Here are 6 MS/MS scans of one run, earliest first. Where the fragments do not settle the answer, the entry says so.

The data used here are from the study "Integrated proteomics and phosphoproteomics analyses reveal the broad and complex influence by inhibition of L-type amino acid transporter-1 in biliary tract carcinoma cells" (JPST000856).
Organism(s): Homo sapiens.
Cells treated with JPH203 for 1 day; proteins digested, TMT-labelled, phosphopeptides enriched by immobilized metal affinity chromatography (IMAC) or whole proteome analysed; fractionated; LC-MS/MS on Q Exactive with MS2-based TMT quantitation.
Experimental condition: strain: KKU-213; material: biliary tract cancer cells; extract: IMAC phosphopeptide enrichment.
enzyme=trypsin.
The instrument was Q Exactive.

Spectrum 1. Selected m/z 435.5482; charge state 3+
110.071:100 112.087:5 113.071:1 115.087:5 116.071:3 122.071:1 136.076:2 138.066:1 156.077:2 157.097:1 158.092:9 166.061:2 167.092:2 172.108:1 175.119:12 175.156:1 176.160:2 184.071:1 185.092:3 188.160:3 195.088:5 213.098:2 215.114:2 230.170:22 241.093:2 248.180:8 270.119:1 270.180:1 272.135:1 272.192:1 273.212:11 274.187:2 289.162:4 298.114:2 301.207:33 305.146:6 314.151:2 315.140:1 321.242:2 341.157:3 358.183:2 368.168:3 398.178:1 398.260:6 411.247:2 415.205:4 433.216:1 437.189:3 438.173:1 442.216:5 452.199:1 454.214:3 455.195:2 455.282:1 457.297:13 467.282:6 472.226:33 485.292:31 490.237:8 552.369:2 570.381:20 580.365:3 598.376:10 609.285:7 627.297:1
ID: (tmt)-APSIHGGS(ph)GGR
Certainty: firm
Other possibilities: -
Calculated mass: 1303.6237 Da
Precursor error: -0.7 ppm
Neutral mass: 1303.623 Da
Fragment ions: 175.119 is y1; 289.162 is y3; 301.207 is b1; 398.260 is b2; 485.292 is b3; 598.376 is b4; 158.092 is y1-NH3; 215.114 is y2-NH3; 272.135 is y3-NH3; 358.183 is y4-H3PO4; 415.205 is y5-H3PO4; 472.226 is y6-H3PO4; 609.285 is y7-H3PO4; 305.146 is y7-H3PO4++; 467.282 is b3-H2O; 580.365 is b4-H2O; 273.212 is a1; 457.297 is a3; 570.381 is a4; 157.097 is internal PS-CO; 167.092 is internal HG-CO; 185.092 is internal PS; 195.088 is internal HG; 110.071 is Imm-H; 112.087 is Imm-R-NH3; 230.170 is intact tag

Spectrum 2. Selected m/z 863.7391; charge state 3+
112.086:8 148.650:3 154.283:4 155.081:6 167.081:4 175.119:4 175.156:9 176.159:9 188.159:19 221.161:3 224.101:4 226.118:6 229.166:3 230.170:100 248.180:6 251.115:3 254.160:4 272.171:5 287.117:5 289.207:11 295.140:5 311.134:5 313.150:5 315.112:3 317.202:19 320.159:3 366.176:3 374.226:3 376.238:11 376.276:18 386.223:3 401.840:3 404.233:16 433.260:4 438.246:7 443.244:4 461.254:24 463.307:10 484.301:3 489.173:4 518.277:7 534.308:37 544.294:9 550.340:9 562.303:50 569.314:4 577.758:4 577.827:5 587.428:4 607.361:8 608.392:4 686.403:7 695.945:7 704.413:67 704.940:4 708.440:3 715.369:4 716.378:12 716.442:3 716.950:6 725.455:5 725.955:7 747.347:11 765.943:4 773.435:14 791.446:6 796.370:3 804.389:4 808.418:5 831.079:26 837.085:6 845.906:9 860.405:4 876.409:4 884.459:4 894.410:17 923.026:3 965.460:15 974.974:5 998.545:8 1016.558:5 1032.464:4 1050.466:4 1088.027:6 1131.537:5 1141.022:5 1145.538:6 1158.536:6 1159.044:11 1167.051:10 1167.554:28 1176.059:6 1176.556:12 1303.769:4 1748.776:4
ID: (tmt)-SSGTPGC(cam)SSGTERPQS(ph)PGSSK(tmt)
Certainty: good
Other possibilities: -
Calculated mass: 2588.1944 Da
Precursor error: +0.4 ppm
Neutral mass: 2588.195 Da
Fragment ions: 376.276 is y1; 463.307 is y2; 550.340 is y3; 607.361 is y4; 704.413 is y5; 317.202 is b1; 404.233 is b2; 461.254 is b3; 562.303 is b4; 716.378 is b6; 876.409 is b7; 1050.466 is b9; 747.347 is b13++; 686.403 is y5-H2O; 773.435 is y6-H3PO4; 998.545 is y8-H3PO4; 577.827 is y9-H3PO4++; 808.418 is y14-H3PO4++; 965.460 is y17-H3PO4++; 1088.027 is y20-H3PO4++; 386.223 is b2-H2O; 443.244 is b3-H2O; 544.294 is b4-H2O; 1032.464 is b9-H2O; 894.410 is b16-H3PO4++; 289.207 is a1; 376.238 is a2; 433.260 is a3; 534.308 is a4; 831.079 is precursor-H3PO4+++; 155.081 is internal PG; 226.118 is internal PQ; 254.160 is internal RP; 313.150 is internal GTPG; 315.112 is internal PGC(cam); 489.173 is internal PGC(cam)SS; 112.086 is Imm-R-NH3; 230.170 is intact tag

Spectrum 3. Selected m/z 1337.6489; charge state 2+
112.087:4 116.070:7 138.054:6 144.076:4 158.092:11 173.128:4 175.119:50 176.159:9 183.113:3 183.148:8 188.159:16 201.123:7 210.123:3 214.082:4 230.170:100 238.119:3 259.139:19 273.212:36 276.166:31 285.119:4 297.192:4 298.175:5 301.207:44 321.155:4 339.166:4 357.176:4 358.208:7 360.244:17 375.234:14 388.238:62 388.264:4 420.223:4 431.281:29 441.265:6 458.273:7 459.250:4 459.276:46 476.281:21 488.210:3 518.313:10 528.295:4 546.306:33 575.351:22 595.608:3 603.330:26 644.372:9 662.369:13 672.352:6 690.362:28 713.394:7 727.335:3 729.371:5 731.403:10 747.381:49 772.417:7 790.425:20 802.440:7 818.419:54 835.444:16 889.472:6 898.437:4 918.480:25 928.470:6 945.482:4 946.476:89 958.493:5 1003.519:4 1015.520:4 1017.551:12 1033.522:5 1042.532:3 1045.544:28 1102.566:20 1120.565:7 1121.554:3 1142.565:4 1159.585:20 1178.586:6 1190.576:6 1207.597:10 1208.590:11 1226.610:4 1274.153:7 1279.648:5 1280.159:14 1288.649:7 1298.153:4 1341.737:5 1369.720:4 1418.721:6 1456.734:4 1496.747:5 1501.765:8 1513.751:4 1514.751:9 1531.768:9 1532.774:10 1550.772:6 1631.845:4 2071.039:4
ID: (tmt)-ASASGSGAQVGGPISSGSSASS(ph)VTVTR
Certainty: good
Other possibilities: (tmt)-ASASGSGAQVGGPISSGSSAS(ph)SVTVTR [speculative]
Calculated mass: 2673.2810 Da
Precursor error: +0.9 ppm
Neutral mass: 2673.283 Da
Fragment ions for the leading candidate: 175.119 is y1; 276.166 is y2; 375.234 is y3; 476.281 is y4; 575.351 is y5; 301.207 is b1; 388.238 is b2; 459.276 is b3; 546.306 is b4; 603.330 is b5; 690.362 is b6; 747.381 is b7; 818.419 is b8; 946.476 is b9; 1045.544 is b10; 1102.566 is b11; 1159.585 is b12; 1369.720 is b14; 158.092 is y1-NH3; 259.139 is y2-NH3; 358.208 is y3-NH3; 458.273 is y4-H2O; 644.372 is y6-H3PO4; 731.403 is y7-H3PO4; 802.440 is y8-H3PO4; 889.472 is y9-H3PO4; 1033.522 is y11-H3PO4; 1120.565 is y12-H3PO4; 1207.597 is y13-H3PO4; 1531.768 is y17-H3PO4; 441.265 is b3-H2O; 528.295 is b4-H2O; 672.352 is b6-H2O; 729.371 is b7-H2O; 928.470 is b9-H2O; 1142.565 is b12-NH3; 273.212 is a1; 360.244 is a2; 431.281 is a3; 518.313 is a4; 662.369 is a6; 790.425 is a8; 918.480 is a9; 1017.551 is a10; 1341.737 is a14; 1288.649 is precursor-H3PO4++; 173.128 is internal IS-CO; 183.113 is internal IS-H2O; 201.123 is internal IS; 298.175 is internal PIS; 112.087 is Imm-R-NH3; 230.170 is intact tag; 1208.590 is y13-H3PO4 isotope; 1532.774 is y17-H3PO4 isotope

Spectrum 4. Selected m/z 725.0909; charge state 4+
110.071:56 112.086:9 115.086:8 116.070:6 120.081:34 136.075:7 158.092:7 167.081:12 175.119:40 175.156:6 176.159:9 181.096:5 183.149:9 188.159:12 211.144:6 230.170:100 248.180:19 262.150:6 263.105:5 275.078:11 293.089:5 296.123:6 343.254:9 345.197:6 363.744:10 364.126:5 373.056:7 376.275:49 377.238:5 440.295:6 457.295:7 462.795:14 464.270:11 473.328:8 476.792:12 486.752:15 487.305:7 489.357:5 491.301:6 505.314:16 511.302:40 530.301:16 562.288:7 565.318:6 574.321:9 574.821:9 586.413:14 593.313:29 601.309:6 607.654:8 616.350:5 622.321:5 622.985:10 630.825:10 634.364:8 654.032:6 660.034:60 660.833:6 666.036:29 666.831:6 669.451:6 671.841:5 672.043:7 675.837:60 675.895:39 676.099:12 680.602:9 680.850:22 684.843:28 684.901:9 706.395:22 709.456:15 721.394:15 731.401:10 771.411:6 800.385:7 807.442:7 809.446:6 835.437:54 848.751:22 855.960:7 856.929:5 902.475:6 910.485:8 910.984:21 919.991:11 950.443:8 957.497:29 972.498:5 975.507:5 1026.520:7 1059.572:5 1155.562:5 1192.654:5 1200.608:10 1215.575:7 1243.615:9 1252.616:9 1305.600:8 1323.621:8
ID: (tmt)-FSELEHLDRLS(ph)GRS(ph)C(cam)SEEK(tmt)
Certainty: good
Other possibilities: (tmt)-FSELEHLDRLS(ph)GRSC(cam)S(ph)EEK(tmt) [speculative]
Calculated mass: 2896.3233 Da
Precursor error: +3.8 ppm
Neutral mass: 2896.334 Da
Fragment ions for the leading candidate: 376.275 is y1; 505.314 is y2; 634.364 is y3; 721.394 is y4; 377.238 is b1; 464.270 is b2; 593.313 is b3; 706.395 is b4; 835.437 is b5; 972.498 is b6; 486.752 is b6++; 1200.608 is b8; 487.305 is y2-H2O; 616.350 is y3-H2O; 950.443 is y6-H3PO4; 800.385 is y11-H3PO4++; 565.318 is a3; 807.442 is a5; 110.071 is Imm-H; 112.086 is Imm-R-NH3; 120.081 is Imm-F; 230.170 is intact tag

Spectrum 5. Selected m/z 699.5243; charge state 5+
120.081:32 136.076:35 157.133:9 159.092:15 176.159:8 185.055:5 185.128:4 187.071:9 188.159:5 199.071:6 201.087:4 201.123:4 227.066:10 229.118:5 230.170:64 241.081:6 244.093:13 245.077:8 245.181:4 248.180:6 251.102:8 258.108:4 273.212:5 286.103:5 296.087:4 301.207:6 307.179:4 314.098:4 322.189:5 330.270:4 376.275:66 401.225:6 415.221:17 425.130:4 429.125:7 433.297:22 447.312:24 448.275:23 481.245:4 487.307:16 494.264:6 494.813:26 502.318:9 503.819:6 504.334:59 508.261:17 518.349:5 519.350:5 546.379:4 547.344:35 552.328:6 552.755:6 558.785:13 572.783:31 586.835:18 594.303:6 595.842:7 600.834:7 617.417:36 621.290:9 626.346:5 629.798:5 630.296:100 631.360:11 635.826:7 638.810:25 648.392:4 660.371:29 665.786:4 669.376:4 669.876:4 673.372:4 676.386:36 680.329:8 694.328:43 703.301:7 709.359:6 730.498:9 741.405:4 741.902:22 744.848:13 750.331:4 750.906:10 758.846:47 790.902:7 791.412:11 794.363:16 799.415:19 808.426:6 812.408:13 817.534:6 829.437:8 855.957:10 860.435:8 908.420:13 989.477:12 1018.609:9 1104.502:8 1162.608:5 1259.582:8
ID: (tmt)-GRAEGEWEDQEALDYFS(ph)DK(tmt)ES(ph)GK(tmt)
Certainty: fair
Other possibilities: (tmt)-GRAEGEWEDQEALDY(ph)FSDK(tmt)ES(ph)GK(tmt) [speculative]
Neutral mass: 3492.585 Da
Fragment ions for the leading candidate: 376.275 is y1; 433.297 is y2; 322.189 is b4++; 829.437 is b6; 415.221 is b6++; 508.261 is b7++; 572.783 is b8++; 1259.582 is b9; 630.296 is b9++; 694.328 is b10++; 758.846 is b11++; 794.363 is b12++; 908.420 is b14++; 502.318 is y3-H3PO4; 631.360 is y4-H3PO4; 494.813 is y5-H3PO4++; 552.328 is y6-H3PO4++; 635.826 is y7-H3PO4++; 709.359 is y8-H3PO4++; 626.346 is b4-NH3; 812.408 is b6-NH3; 621.290 is b9-H2O++; 750.331 is b11-NH3++; 157.133 is internal AL-CO; 185.128 is internal AL; 187.071 is internal EG; 201.087 is internal AE; 201.123 is internal LD-CO; 227.066 is internal ED-H2O; 229.118 is internal LD; 244.093 is internal DQ; 245.077 is internal ED; 258.108 is internal QE; 487.307 is internal K(tmt)E; 120.081 is Imm-F; 136.076 is Imm-Y; 159.092 is Imm-W; 230.170 is intact tag

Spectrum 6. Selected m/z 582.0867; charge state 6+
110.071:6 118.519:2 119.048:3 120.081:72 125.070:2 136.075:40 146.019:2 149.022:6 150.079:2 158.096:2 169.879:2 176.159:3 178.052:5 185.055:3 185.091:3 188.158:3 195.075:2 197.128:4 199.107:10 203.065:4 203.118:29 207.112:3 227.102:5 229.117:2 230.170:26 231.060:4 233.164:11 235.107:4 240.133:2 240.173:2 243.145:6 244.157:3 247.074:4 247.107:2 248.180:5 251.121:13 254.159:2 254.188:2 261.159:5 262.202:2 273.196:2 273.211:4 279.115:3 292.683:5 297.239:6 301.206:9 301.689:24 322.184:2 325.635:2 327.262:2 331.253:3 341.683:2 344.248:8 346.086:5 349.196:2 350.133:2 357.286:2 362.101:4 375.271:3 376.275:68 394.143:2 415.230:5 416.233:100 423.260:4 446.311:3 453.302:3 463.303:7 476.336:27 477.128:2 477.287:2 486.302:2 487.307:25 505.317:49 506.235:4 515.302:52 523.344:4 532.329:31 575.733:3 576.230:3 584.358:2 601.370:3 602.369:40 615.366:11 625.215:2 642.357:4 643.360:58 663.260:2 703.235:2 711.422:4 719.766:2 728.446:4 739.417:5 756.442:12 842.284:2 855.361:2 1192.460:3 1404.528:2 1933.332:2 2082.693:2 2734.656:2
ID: (tmt)-ADVQLFMDDDSY(ph)SHHSGLEY(ph)ADPEK(tmt)
Certainty: speculative
Other possibilities: (tmt)-ADVQLFMDDDSYSHHS(ph)GLEY(ph)ADPEK(tmt) [speculative]; (tmt)-ADVQLFMDDDS(ph)YSHHSGLEY(ph)ADPEK(tmt) [speculative]; (tmt)-ADVQLFMDDDS(ph)YSHHS(ph)GLEYADPEK(tmt) [speculative]
Neutral mass: 3486.477 Da
Fragment ions for the leading candidate: 376.275 is y1; 505.317 is y2; 602.369 is y3; 301.689 is y3++; 301.206 is b1; 416.233 is b2; 515.302 is b3; 643.360 is b4; 756.442 is b5; 244.157 is y2-H2O++; 584.358 is y3-H2O; 292.683 is y3-H2O++; 739.417 is b5-NH3; 273.211 is a1; 487.307 is a3; 615.366 is a4; 728.446 is a5; 185.055 is internal DS-H2O; 199.107 is internal PE-CO; 203.065 is internal DS; 227.102 is internal PE; 231.060 is internal DD; 233.164 is internal LF-CO; 247.074 is internal MD; 251.121 is internal FM-CO; 261.159 is internal LF; 279.115 is internal FM; 346.086 is internal DDD; 362.101 is internal MDD; 394.143 is internal FMD; 477.128 is internal MDDD; 110.071 is Imm-H; 120.081 is Imm-F; 136.075 is Imm-Y; 230.170 is intact tag